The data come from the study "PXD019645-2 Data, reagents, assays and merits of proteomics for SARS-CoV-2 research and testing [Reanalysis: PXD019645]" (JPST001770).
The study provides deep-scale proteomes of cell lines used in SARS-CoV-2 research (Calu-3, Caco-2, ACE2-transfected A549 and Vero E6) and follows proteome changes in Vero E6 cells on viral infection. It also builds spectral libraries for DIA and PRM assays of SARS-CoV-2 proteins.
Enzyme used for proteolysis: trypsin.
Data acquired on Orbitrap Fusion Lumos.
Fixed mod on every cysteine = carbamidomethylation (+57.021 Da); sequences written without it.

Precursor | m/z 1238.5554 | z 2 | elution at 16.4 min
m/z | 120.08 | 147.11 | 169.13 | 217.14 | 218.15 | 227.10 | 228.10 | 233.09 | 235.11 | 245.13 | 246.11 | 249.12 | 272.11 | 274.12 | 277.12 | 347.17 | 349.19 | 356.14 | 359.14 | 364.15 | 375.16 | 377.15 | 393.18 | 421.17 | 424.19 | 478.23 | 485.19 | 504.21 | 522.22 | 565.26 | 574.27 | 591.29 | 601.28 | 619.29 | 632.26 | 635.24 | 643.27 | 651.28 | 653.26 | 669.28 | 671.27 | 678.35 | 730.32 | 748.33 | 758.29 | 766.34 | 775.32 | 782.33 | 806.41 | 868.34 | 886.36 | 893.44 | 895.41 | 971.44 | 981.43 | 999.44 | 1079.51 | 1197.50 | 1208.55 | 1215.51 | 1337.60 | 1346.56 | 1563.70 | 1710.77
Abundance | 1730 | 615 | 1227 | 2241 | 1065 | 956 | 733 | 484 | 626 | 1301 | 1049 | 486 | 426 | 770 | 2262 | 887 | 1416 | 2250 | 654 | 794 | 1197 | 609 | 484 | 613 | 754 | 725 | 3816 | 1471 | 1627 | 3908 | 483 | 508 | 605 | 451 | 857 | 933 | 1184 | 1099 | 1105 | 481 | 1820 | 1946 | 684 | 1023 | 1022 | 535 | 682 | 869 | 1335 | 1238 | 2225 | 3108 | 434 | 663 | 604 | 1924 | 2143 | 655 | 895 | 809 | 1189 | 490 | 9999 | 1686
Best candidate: IMTGSFEFPEEEWSQISEMAK
Reliability: 99%
PTMs: none
Chemical formula: C110H162N24O37S2
Error: -0.5 ppm
Intensity explained: 69%
Bonds covered: 14 of 20
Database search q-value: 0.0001
Peak annotations:
ion	m/z
y1 +K	147.11
y2 +A	218.15
y3 +M	349.19
y4 +E	478.23
y5 +S	565.26
y6 +I	678.35
y7 +Q	806.41
y8 +S	893.44
y9 +W	1079.51
y10 +E	1208.55
y11 +E	1337.60
y13 +PE	1563.70
y14 +F	1710.77
b2 +IM	245.13
b7	766.34
b6-H2O	619.29
b7-H2O	748.33
b8-H2O	895.41
a2	217.14
internal-PE	227.10
internal-TGS-H2O	228.10
internal-MT	233.09
internal-SF	235.11
internal-TGS	246.11
internal-FE-CO	249.12
internal-WS	274.12
internal-FE	277.12
internal-PEE	356.14
internal-SFE	364.15
internal-MTGS	377.15
internal-TGSF	393.18
internal-GSFE	421.17
internal-FEF	424.19
internal-PEEE	485.19
internal-PEEEW	671.27
internal-PEEEWS	758.29
immonium F	120.08